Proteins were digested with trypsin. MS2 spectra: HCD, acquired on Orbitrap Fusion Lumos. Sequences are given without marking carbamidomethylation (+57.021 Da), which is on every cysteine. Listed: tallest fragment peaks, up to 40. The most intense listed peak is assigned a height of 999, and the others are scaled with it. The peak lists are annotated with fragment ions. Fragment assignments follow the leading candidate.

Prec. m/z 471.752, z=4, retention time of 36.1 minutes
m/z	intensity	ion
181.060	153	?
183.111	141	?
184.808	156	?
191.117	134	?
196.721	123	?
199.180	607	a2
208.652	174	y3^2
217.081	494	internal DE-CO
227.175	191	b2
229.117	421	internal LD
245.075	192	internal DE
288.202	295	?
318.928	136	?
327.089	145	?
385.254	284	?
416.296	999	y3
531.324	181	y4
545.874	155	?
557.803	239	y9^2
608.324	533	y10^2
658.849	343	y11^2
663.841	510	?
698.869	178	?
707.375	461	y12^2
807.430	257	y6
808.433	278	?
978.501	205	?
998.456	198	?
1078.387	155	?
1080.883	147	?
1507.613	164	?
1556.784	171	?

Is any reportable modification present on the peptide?
No, nothing to report.

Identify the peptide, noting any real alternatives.
ILDEPTTGLHFEDIRK
Conf.: 99%

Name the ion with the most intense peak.
m/z 416.296 is y3: the last 3 residues (IRK), charge 1+.

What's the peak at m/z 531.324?
The peak at m/z 531.324 comes from y4, that is, the last 4 residues (DIRK), charge 1+.

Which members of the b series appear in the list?
b2.

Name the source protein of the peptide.
UvrABC system protein A (uvrA, A0QYW4), residues 865 to 880.